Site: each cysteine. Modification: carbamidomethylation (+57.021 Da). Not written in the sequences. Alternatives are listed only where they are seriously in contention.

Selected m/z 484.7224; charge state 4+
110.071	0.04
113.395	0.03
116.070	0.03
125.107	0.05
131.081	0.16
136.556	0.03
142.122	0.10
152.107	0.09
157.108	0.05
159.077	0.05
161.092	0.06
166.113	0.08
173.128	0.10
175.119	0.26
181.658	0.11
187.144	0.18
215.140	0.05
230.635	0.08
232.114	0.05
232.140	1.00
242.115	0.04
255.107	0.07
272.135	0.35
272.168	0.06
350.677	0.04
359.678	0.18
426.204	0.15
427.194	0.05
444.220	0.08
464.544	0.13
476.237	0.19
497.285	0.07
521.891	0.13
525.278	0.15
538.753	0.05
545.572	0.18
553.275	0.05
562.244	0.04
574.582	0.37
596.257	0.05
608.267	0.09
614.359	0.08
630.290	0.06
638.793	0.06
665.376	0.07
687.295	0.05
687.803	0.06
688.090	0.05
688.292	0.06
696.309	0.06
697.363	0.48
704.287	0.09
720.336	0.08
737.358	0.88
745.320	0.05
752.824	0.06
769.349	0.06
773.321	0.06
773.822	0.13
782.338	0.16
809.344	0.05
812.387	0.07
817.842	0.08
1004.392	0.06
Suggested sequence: LTSAGDDAERSDEEERR
How sure: 99%
Elemental formula: C74H122N26O35
Monoisotopic mass: 1934.8566 Da
Precursor mass error: +2.0 ppm
Matched intensity: 36%
Bonds covered: 11 of 16
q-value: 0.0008
Order taken from the database: G5-D6, A8-E9, R10-D12
Ions assigned: 157.11 y1-H2O; 166.11 y2^2+; 175.12 y1; 187.14 a2; 215.14 b2; 230.64 y3^2+; 350.68 y5-H2O^2+; 359.68 y5^2+; 426.20 y10^3+; 464.54 y11^3+; 521.89 y13^3+; 538.75 y8^2+; 545.57 y14^3+; 574.58 y15^3+; 608.27 y16^3+; 630.29 y10-NH3^2+; 638.79 y10^2+; 687.30 y11-H2O^2+; 687.80 y11-NH3^2+; 696.31 y11^2+; 745.32 y12-NH3^2+; 773.32 y13-H2O^2+; 773.82 y13-NH3^2+; 782.34 y13^2+; 809.34 y14-NH3^2+; 817.84 y14^2+
Probably co-isolated: RDPGVPDGR, charge 2, m/z 484.75; its peaks: 232.14 y2; 272.14 b2; 444.22 y4; 525.28 b5; 697.36 y7; 737.36 b7; 812.39 y8

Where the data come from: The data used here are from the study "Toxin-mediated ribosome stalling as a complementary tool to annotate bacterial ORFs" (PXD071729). Organism(s): Mycobacterium tuberculosis H37Rv. The sample was digested using trypsin. The instrument used was Orbitrap Eclipse.